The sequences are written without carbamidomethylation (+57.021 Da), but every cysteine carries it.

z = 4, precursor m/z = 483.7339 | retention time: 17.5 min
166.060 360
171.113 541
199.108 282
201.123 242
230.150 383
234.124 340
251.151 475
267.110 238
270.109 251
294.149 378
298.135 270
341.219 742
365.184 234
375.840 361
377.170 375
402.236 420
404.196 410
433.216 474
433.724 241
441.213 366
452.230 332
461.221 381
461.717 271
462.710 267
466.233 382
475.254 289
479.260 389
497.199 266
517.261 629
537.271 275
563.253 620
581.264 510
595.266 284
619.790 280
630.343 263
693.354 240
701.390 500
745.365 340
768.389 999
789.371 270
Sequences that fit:
1. LHERGDASKEDIDTAM[Oxidation]K (90%)
Mods: oxidation on M16 | Molecular formula: C78H130N24O31S | Matched intensity: 30% | Bond coverage: 6 of 16 | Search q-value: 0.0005 | From protein: Hydroxyacyl-coenzyme A dehydrogenase, mitochondrial (Hadh, Q61425)
Identified fragments: 230.150 [y(2)-CH4SO] | 251.151 [b(2)] | 294.149 [y(2)] | 365.184 [y(3)] | 402.236 [y(4)-CH4SO] | 466.233 [y(4)] | 517.261 [y(5)-CH4SO] | 563.253 [y(5)-H2O] | 581.264 [y(5)] | 619.790 [b(11)++] | 630.343 [y(6)-CH4SO]

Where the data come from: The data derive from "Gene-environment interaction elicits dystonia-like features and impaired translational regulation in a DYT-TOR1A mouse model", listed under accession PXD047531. In terms of species, the sample is from Mus musculus. The sample: material: cerebral cortex; treatment: naive (no nerve injury); fraction: 5. The digesting enzyme was trypsin. Fragmentation was carried out by HCD, with Orbitrap Fusion as the instrument.